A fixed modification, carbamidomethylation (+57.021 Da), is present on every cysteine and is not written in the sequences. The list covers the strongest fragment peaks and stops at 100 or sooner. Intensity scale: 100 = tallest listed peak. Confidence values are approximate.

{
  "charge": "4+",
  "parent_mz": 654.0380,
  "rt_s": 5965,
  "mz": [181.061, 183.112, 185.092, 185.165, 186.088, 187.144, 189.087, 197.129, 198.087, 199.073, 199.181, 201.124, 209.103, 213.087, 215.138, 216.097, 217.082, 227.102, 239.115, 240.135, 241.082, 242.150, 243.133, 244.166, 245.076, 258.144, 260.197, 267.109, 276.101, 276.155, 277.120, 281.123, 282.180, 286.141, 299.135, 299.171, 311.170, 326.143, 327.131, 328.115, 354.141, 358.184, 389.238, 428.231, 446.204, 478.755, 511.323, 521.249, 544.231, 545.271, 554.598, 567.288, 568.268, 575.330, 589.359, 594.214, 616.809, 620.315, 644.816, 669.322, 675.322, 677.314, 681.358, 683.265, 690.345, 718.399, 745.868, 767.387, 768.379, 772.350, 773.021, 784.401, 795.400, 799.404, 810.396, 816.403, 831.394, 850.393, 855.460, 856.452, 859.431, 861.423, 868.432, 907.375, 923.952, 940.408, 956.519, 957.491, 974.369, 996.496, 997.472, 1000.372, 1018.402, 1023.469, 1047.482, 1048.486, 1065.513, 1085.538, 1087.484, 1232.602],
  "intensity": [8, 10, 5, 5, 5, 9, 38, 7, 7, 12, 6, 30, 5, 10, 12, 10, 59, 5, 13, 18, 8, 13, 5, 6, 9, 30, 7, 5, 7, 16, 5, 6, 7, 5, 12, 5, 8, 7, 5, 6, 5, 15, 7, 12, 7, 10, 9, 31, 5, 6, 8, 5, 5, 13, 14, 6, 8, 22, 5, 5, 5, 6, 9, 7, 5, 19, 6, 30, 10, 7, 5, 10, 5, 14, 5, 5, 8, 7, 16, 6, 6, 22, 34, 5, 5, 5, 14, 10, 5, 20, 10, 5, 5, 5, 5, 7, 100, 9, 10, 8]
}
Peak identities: {"276.155": "y2", "389.238": "y3", "589.359": "y5", "718.399": "y6", "855.460": "y7", "428.231": "y7++", "956.519": "y8", "478.755": "y8++", "1085.538": "y9", "1232.602": "y10", "616.809": "y10++", "690.345": "y11++", "675.322": "y17+++", "217.082": "b2", "258.144": "y2-H2O", "199.073": "b2-H2O", "328.115": "b3-H2O", "189.087": "a2", "354.141": "internal-DTH"}
Call: TDEEDTHAM(+15.99)STFFETHESLLEK
Certainty: firm
Modified residues: oxidation on M9 | Chemical formula: C111H165N27O44S | Calculated mass: 2612.1224 Da | Intensity explained: 26% | Bonds covered: 11 of 21 | Neutral mass: 2612.123 Da | Residues whose order the peaks leave open: T1-D2, E3-D5, T6-T11, S18-L19, E21-K22

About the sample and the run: Species in the dataset: Caenorhabditis elegans and Homo sapiens. Protease used: trypsin. Instrument used: Q Exactive HF. Fragmentation used: HCD.